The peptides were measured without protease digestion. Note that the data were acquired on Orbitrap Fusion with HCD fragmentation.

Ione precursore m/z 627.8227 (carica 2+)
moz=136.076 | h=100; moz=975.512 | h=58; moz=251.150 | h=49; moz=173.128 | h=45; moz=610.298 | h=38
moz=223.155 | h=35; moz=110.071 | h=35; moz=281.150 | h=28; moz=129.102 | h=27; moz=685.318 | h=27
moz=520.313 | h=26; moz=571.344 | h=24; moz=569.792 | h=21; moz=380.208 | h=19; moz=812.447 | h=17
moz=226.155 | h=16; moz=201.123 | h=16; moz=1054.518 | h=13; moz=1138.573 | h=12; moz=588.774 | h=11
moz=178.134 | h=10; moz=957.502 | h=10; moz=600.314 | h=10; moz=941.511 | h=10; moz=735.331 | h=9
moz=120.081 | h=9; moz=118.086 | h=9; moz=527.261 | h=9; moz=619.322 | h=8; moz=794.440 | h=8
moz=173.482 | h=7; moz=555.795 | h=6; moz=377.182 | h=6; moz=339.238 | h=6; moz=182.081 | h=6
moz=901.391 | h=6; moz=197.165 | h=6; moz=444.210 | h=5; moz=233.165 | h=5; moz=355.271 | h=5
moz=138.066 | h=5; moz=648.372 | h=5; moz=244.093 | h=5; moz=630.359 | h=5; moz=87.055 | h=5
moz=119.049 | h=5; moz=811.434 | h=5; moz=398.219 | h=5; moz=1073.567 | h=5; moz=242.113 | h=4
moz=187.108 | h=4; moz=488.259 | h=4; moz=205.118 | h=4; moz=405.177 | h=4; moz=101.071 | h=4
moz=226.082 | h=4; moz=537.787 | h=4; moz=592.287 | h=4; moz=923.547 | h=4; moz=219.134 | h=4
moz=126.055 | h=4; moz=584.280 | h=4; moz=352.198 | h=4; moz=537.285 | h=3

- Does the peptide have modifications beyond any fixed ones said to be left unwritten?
  Nope.

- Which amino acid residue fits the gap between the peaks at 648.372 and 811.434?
  Gap of 163.062 observed, consistent with residue mass 163.063 for tyrosine (Y).

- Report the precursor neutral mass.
  (m/z − 1.00728) × 2 = 1253.631 Da.

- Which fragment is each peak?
  182.081 y1 | 520.313 y4 | 648.372 y5 | 811.434 y6 | 1054.518 y8 | 201.123 b2 | 444.210 b4 | 735.331 b6 | 1073.567 b9 | 537.285 b9 2+ | 173.128 a2 | 339.238 int(PKL) | 87.055 imm(N) | 101.071 imm(Q) | 136.076 imm(Y) | 537.787 b9 2+ 13C

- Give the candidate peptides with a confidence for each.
  SLNEYQPKLY (almost certain, 99%)

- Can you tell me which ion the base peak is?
  The peak at m/z 136.076 belongs to imm(Y), i.e. the immonium ion of tyrosine.

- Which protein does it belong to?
  Nesprin-1 (SYNE1, Q8NF91), residues 6738 to 6747.

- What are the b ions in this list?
  b2, b4, b6 and b9.

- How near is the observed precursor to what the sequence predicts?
  Error in ppm: +1.3 (calculated m/z 627.8219).